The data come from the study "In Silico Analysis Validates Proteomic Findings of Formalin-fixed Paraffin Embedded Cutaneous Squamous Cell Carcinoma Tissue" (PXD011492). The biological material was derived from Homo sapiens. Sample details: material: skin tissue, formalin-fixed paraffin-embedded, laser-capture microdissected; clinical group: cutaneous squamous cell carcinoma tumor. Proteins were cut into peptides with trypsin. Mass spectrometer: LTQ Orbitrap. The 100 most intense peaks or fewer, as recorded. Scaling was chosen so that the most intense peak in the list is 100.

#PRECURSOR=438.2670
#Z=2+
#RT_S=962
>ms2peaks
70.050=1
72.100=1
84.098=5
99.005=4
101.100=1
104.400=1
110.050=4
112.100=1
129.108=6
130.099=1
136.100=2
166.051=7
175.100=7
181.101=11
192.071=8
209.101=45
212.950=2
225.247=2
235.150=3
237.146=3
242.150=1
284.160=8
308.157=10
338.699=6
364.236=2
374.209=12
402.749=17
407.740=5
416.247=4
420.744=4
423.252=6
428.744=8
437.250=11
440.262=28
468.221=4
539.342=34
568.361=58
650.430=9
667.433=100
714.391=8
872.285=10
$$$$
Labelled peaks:
- y4, 568.361
- y5 +V, 667.433
- y6^2 +H, 402.749
- b2 +AH, 209.101
- y3-17, 423.252
Best match: AHVKHRK, probability 80% or none of these, probability 20%